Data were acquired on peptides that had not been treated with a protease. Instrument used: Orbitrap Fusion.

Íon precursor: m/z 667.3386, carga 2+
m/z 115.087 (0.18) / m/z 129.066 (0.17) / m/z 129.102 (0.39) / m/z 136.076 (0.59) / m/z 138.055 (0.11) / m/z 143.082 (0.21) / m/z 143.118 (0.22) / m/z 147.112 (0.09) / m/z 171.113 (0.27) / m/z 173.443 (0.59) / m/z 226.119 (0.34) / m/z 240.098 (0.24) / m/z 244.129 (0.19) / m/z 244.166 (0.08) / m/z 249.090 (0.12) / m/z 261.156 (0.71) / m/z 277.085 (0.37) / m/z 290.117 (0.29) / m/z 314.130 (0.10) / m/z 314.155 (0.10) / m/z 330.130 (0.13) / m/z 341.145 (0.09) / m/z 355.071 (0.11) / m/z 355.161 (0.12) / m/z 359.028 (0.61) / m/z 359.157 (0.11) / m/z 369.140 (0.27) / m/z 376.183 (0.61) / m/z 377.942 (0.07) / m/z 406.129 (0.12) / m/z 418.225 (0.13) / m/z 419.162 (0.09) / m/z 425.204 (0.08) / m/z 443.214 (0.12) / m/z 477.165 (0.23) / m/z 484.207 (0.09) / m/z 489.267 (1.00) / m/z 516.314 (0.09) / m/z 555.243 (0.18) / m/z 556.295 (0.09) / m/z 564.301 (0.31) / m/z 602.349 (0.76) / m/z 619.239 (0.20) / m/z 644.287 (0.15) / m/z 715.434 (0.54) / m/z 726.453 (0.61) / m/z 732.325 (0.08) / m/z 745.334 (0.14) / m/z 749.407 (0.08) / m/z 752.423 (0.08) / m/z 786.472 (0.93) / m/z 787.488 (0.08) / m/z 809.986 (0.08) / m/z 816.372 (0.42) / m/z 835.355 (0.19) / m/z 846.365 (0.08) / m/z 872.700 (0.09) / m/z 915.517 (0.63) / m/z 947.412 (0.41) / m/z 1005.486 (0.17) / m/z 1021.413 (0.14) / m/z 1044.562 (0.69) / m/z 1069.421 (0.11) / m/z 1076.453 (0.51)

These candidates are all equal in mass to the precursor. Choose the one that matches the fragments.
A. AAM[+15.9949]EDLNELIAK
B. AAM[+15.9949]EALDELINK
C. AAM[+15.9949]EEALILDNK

C, which is AAM[+15.9949]EEALILDNK. Matched ions (b and y): 6 for A, 7 for B and 14 for C.

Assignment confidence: confident
Assignments: a2 115.09; y1-H2O 129.10; b2 143.08; y1 147.11; b3-CH4SO 226.12; y2-NH3 244.13; internal-M[+15.9949]E-CO 249.09; y2 261.16; internal-M[+15.9949]E 277.09; b3 290.12; internal-EEA 330.13; b4-CH4SO 355.16; y3-NH3 359.16; y3 376.18; internal-M[+15.9949]EE 406.13; b4 419.16; internal-EEAL 443.21; internal-AM[+15.9949]EE 477.17; b5-CH4SO 484.21; y4 489.27; b6-CH4SO 555.24; y5 602.35; b6 619.24; y6 715.43; b7 732.33; y7 786.47; y8 915.52; y9 1044.56